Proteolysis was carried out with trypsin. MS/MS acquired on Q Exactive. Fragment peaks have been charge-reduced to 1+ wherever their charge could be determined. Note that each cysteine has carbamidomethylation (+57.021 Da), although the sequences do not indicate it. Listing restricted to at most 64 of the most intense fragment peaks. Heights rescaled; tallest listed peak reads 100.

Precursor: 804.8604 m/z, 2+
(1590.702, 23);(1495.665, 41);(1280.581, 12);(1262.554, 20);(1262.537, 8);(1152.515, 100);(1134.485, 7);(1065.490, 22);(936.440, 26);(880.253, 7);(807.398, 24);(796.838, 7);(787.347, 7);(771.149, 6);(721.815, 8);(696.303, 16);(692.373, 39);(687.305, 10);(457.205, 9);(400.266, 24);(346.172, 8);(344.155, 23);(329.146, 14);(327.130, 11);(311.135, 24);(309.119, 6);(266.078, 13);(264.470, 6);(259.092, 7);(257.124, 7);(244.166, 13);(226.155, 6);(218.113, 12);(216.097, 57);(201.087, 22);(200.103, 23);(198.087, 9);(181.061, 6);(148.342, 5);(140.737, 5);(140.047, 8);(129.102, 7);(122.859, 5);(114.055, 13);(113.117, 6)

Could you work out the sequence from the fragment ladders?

The precursor ion at m/z 804.8604 carries charge 2+, so its neutral mass is 1607.706 Da.

Stepping through the y ions from the C-terminus, beginning from water plus a proton (19.018):
y2 244.166: +225.148 = possibly K + P
y3 400.266: +156.100 = R
y5 692.373: +292.107 = possibly E + Y
y6 807.398: +115.025 = D
y7 936.440: +129.042 = E
y8 1065.490: +129.050 = E
y9 1152.515: +87.025 = S
y10 1280.581: +128.066 = Q
y12 1495.665: +215.084 = possibly N + T, or Q + S
What is left from the last y ion to MH+: 113.05 = A with the terminal +42.01

Take a proton (1.007) as the start and read the b series from the N-terminus:
b1 114.055: +113.048 = A with the terminal +42.01
b2 201.087: +87.032 = S
b3 329.146: +128.059 = Q
b4 457.205: +128.059 = Q

Reading, N- to C-terminus: [Acetyl]-ASQQSEED(292.107 Da)R(225.148 Da) (unresolved stretches are given as masses).

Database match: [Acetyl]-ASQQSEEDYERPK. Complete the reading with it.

The gap of 292.107 is YE, calculated 292.106.
The gap of 225.148 is PK, calculated 225.148.
Whole peptide: calculated 1607.706 Da, measured 1607.706.

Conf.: 99%
Fragment ions:
| m/z | ion |
|---|---|
| 114.055 | b1 |
| 129.102 | y1-H2O |
| 198.087 | internal SQ-H2O |
| 201.087 | b2 |
| 216.097 | internal SQ |
| 226.155 | y2-H2O |
| 244.166 | y2 |
| 257.124 | internal QQ |
| 259.092 | internal EE |
| 311.135 | b3-H2O |
| 329.146 | b3 |
| 344.155 | internal SQQ |
| 400.266 | y3 |
| 457.205 | b4 |
| 692.373 | y5 |
| 696.303 | y11-NH3^2+ |
| 807.398 | y6 |
| 936.440 | y7 |
| 1065.490 | y8 |
| 1152.515 | y9 |
| 1262.554 | y10-H2O |
| 1280.581 | y10 |
| 1495.665 | y12 |